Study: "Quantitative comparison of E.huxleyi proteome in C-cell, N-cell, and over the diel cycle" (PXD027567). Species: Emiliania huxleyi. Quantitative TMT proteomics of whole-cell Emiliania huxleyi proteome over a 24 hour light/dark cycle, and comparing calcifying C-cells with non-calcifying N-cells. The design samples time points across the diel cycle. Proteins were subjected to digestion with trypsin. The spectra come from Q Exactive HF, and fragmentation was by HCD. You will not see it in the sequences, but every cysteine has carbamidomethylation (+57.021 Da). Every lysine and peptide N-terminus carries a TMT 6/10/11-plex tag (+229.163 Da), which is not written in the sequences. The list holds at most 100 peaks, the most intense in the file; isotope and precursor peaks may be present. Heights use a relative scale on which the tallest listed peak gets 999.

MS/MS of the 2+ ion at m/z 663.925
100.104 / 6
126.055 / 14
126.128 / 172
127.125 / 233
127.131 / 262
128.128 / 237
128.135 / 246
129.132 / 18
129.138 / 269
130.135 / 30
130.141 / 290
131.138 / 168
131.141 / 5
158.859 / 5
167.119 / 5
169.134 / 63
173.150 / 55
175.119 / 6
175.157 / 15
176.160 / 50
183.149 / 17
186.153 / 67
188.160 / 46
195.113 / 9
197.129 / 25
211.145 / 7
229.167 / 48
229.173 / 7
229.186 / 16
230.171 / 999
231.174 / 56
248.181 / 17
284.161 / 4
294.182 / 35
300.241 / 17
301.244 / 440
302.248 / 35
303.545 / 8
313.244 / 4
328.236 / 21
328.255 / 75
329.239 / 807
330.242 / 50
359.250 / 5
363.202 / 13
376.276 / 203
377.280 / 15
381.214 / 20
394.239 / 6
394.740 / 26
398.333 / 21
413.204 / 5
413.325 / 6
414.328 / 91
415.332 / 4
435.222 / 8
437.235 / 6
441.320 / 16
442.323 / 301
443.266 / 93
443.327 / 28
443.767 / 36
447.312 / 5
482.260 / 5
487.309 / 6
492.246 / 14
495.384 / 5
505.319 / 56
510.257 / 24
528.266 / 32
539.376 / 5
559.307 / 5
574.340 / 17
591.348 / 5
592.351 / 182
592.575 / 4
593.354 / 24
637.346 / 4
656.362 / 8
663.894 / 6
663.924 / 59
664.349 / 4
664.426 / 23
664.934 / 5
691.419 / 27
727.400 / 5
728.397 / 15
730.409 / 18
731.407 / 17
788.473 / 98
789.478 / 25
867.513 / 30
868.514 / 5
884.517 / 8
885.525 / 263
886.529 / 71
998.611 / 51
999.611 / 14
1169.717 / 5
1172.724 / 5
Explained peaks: 376.28 [y1 +K], 505.32 [y2 +E], 592.35 [y3 +S], 691.42 [y4 +V], 788.47 [y5 +P], 394.74 [y5(2+)], 885.53 [y6 +P], 443.27 [y6(2+)], 998.61 [y7 +L], 329.24 [b1 +V], 442.32 [b2 +L], 539.38 [b3 +P], 359.25 [y1-NH3], 487.31 [y2-H2O], 574.34 [y3-H2O], 867.51 [y6-H2O], 301.24 [a1], 414.33 [a2], 663.92 [p(2+)], 167.12 [int PP-CO], 169.13 [int PV-CO], 183.15 [int LP-CO], 195.11 [int PP], 197.13 [int PV], 211.15 [int LP], 284.16 [int PVS], 294.18 [int PPV], 381.21 [int PPVS], 413.20 [int PVSE], 510.26 [int PPVSE], 230.17 [cleaved tag], 126.13 [tag reporter], 127.13 [tag reporter], 127.13 [tag reporter], 128.13 [tag reporter], 128.14 [tag reporter], 129.13 [tag reporter], 129.14 [tag reporter], 130.14 [tag reporter], 130.14 [tag reporter], 131.14 [tag reporter], 131.14 [tag reporter], 231.17 [cleaved tag M+1], 302.25 [a1 M+1], 330.24 [b1 M+1], 377.28 [y1 M+1], 415.33 [a2 M+1], 443.33 [b2 M+1], 443.77 [y6(2+) M+1], 593.35 [y3 M+1], 664.43 [p(2+) M+1], 664.93 [p(2+) M+2], 789.48 [y5 M+1], 868.51 [y6-H2O M+1], 886.53 [y6 M+1], 999.61 [y7 M+1]
Assignment: VLPPVSEK (0.99)
Modifications: only the fixed ones; Formula: C56[13C]8H109N11[15N]2O16; Theoretical neutral mass: 1325.8324 Da; Cleavages seen: 7 of 7; Precursor neutral mass: 1325.835 Da